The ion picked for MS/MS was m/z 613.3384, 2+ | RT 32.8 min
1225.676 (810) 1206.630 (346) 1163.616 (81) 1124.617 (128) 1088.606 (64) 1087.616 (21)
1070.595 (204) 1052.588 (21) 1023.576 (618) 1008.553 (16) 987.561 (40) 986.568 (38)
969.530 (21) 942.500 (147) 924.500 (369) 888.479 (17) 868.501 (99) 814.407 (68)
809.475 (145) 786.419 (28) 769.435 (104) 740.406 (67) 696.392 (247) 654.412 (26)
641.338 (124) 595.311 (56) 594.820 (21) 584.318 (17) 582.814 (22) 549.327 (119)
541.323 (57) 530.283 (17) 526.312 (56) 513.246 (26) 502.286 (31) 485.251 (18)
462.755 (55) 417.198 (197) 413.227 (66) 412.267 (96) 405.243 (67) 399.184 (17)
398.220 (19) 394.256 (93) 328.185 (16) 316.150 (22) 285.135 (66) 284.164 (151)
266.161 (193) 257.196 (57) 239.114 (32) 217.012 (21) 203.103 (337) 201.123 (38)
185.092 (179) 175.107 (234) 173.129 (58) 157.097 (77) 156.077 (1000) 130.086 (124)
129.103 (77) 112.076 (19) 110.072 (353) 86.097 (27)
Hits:
  TTVDIFHKKH (0.99)
Elemental formula: C56H88N16O15
Theoretical neutral mass: 1224.6615 Da
Cleavages seen: 9 of 9
Protein match: MIT domain-containing protein 1 (MITD1, Q8WV92)
Position in protein: 236-245
Organism: Homo sapiens
Neutral mass: 1224.662 Da
Order not fixed by the main ion series: none
Assignments: 86.097: imm L/I, 110.072: imm H, 156.077: y1, 173.129: internal TV-CO, 175.107: a2, 185.092: b2-H2O, 201.123: internal TV, 203.103: b2, 257.196: internal KK, 266.161: y2-H2O, 284.164: b3-H2O, 285.135: internal FH, 316.150: internal TVD, 328.185: internal VDI, 394.256: y3-H2O, 398.220: internal IFH, 399.184: b4-H2O, 405.243: y6++, 412.267: y3, 413.227: internal FHK, 417.198: b4, 462.755: y7++, 502.286: a5, 513.246: internal DIFH, 526.312: internal IFHK, 530.283: b5, 541.323: internal FHKK, 549.327: y4, 696.392: y5, 786.419: a7, 809.475: y6, 814.407: b7, 924.500: y7, 942.500: b8, 1023.576: y8, 1052.588: b9-H2O, 1070.595: b9, 1124.617: y9

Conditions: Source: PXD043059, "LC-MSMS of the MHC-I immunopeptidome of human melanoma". The specimen is from Homo sapiens. Measurement was carried out with no protease digestion. Mass spectrometer: orbitrap.